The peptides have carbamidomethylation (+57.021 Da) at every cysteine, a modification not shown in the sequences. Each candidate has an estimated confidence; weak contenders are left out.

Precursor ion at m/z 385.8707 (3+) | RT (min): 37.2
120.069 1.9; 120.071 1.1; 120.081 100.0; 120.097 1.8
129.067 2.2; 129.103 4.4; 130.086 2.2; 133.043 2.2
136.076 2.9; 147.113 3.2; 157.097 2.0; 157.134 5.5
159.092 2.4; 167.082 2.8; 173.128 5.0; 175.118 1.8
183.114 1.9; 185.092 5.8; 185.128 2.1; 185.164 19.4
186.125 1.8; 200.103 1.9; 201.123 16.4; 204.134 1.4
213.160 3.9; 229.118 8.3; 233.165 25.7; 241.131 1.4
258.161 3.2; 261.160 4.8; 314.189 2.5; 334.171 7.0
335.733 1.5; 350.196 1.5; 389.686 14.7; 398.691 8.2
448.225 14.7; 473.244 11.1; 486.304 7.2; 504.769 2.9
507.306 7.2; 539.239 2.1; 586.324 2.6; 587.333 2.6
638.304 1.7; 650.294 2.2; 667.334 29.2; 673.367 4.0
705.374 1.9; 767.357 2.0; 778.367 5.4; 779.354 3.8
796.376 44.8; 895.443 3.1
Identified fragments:
120.081	imm. F
796.376	b6
667.334	y5
233.165	a2
185.164	LV-CO internal
201.123	VE-CO internal
389.686	y6-H2O²⁺
448.225	y7²⁺
229.118	VE internal
398.691	y6²⁺
507.306	y4
334.171	y5²⁺
778.367	b6-H2O
261.160	b2
129.103	y1-H2O
213.160	LV internal
779.354	y6-NH3
147.113	y1
895.443	y7
504.769	y8²⁺
133.043	imm. C(cam)
130.086	y1-NH3
186.125	y2-H2O
204.134	y2
Rank 1: FLVECFRGK
How sure: very high
Precursor error: -0.3 ppm
Intensity explained: 79%
Cleavages seen: 8 of 8
Protein's organism: Mus musculus
Precursor neutral mass: 1154.590 Da
Order not shown by the fragments: none

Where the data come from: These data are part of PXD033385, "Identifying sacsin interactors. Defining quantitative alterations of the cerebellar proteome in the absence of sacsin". The study's record names Homo sapiens and Mus musculus. Sample conditions: strain: C57BL/6; material: cerebellum; genotype: wild type; extract: whole tissue lysate (8 M urea); method: Orbitrap Exploris 480. Peptides were generated by digestion with trypsin. Which fragmentation method? HCD.